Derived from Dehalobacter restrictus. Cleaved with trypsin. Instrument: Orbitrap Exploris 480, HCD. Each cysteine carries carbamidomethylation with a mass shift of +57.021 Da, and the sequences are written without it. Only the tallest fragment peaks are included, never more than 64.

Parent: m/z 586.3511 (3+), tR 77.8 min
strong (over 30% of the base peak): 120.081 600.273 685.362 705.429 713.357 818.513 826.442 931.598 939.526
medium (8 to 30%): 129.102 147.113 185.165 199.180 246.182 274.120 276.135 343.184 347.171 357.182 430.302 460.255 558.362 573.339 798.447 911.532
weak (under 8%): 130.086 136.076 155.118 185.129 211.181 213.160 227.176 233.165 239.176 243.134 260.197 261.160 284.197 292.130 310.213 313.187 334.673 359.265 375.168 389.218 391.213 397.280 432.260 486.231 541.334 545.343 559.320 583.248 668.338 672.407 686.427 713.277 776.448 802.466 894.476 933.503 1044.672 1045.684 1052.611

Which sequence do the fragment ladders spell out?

Precursor m/z 586.3511, charge 3+, neutral mass 1756.031 Da.

Start at 19.018 (water plus a proton) and follow the y series from the C-terminus:
y1 147.113: +128.095 = K
y2 246.182: +99.069 = V
y3 359.265: +113.083 = L/I
y4 430.302: +71.037 = A
y5 558.362: +128.060 = Q
y6 705.429: +147.067 = F
y7 818.513: +113.084 = L/I
y8 931.598: +113.085 = L/I
y9 1044.672: +113.074 = L/I
From the final y ion to the full peptide (MH+): 712.37 = a gap (residues unknown)

b ladder, read from the N-terminal end, beginning with a proton (1.007):
b? 486.231: +485.224 = a gap (residues unknown)
b? 600.273: +114.042 = N
b? 713.357: +113.084 = L/I
b? 826.442: +113.085 = L/I
b? 939.526: +113.084 = L/I
b? 1052.611: +113.085 = L/I

That gives [485.224]NLLLLFQALVK; these steps do not settle the rest. I and L are not distinguished.

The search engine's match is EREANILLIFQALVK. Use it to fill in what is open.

485.224 = EREA (calculated 485.223)
Whole peptide: calculated 1756.025 Da, measured 1756.031.

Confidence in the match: firm, 99%
Matched peaks: imm(F) (120.08); y1-H2O (129.10); y1-NH3 (130.09); y1 (147.11); int(AL) (185.13); int(LV-CO) (185.17); int(IL-CO) (199.18); int(LV) (213.16); int(IL) (227.18); int(IF-CO) (233.17); y2 (246.18); int(IF) (261.16); int(FQ) (276.14); int(ALV) (284.20); b5-NH3(2+) (292.13); int(QAL) (313.19); int(FQA) (347.17); b6(2+) (357.18); y3 (359.27); int(IFQ) (389.22); y4 (430.30); int(IFQA) (460.26); b4 (486.23); y5-NH3 (541.33); y5 (558.36); b5-NH3 (583.25); b5 (600.27); a6 (685.36); y6 (705.43); b6 (713.36); a7 (798.45); y7 (818.51); b7 (826.44); a8 (911.53); y8 (931.60); b8 (939.53); y9 (1044.67); y9 isotope (1045.68); b9 (1052.61)